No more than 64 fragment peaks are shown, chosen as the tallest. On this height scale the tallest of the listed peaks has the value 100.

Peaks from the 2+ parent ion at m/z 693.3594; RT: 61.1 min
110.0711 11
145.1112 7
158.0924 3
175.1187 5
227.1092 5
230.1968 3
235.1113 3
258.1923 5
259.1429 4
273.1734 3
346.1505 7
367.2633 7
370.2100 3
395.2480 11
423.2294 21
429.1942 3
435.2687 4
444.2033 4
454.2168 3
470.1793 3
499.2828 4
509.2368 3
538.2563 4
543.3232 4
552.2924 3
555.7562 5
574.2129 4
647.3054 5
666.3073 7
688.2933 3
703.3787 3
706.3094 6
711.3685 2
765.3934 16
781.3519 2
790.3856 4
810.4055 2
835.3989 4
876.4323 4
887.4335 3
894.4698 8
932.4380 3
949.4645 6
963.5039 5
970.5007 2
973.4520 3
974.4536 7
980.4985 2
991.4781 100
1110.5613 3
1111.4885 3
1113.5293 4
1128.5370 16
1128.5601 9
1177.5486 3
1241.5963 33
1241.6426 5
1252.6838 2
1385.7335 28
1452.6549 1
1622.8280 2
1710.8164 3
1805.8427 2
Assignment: (itraq4)-LHPEVGADFTR, very high
Matched intensity: 53%
Backbone bonds with an ion: 8 of 10
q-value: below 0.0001
Protein: UTP--glucose-1-phosphate uridylyltransferase (galU, Q5U755)
Organism: Acidithiobacillus ferrooxidans
Fragment ions:
991.48,y9
423.23,y3
765.39,y7
1128.54,y10
110.07,imm(H)
395.25,b2
666.31,y6
367.26,a2
974.45,y9-NH3
175.12,y1
258.19,b1
555.76,y10-H2O 2+
963.50,b8
876.43,y8-H2O
538.26,y4
259.14,y2-NH3
230.20,a1
158.09,y1-NH3
973.45,y9-H2O
1110.56,b9
1111.49,y10-NH3

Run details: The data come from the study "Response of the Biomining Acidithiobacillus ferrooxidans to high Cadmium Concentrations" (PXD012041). Sampled organism(s): Acidithiobacillus ferrooxidans ATCC 53993. The proteins had been digested by trypsin. The peptides were measured on TripleTOF 5600.